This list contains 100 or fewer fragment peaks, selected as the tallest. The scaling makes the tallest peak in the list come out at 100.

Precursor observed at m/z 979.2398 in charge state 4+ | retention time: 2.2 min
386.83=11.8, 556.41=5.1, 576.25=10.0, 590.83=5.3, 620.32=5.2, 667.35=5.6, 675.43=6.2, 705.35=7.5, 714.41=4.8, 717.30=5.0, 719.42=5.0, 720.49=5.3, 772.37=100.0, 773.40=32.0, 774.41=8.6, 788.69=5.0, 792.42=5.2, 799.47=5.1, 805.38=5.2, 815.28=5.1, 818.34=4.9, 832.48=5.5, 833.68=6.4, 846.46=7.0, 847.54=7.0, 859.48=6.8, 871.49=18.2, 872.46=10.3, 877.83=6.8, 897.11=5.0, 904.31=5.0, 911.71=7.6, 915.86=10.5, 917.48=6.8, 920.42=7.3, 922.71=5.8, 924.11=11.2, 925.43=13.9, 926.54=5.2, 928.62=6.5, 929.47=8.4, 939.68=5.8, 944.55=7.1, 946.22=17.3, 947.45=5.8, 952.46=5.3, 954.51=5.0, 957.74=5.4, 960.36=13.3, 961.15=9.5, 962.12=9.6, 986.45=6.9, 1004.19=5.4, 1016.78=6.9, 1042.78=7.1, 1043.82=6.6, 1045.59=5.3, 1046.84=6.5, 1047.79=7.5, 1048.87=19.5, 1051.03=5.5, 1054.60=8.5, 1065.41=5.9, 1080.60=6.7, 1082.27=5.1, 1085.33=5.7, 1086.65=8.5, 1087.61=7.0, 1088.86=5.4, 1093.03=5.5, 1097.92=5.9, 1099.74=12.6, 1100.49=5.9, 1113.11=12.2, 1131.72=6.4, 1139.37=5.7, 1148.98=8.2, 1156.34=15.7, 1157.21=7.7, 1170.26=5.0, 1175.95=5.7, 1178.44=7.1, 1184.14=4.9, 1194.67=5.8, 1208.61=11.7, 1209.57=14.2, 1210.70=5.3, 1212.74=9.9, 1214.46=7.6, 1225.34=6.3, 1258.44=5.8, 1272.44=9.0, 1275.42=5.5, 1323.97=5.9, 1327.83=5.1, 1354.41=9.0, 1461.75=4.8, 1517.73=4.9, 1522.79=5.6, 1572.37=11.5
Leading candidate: YAENINAGLFDYPVLM(+15.99)AADILLYQTNLVPVGEDQK
Conf.: 90%
Theoretical neutral mass: 3912.9496 Da | Bond coverage: 11 of 34 | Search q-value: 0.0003
Peak labels: {"y(7)++": 386.83, "y(5)": 576.25, "y(6)": 675.43, "b(6)": 705.35, "y(7)": 772.37, "y(7) M+1": 773.40, "y(8)": 871.49, "y(8) M+1": 872.46, "b(9)-NH3": 929.47, "y(10)-H2O": 1080.60, "b(20)++": 1099.74, "b(21)++": 1156.34, "b(11)": 1208.61, "b(22)++": 1212.74, "y(23)++": 1272.44, "y(12)": 1327.83}

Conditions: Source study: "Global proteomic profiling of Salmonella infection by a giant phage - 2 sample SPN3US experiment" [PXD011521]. Enzyme used for proteolysis: trypsin. The experiment used LTQ Orbitrap Velos as its mass spectrometer. Fragment m/z values are accurate only to about 0.5.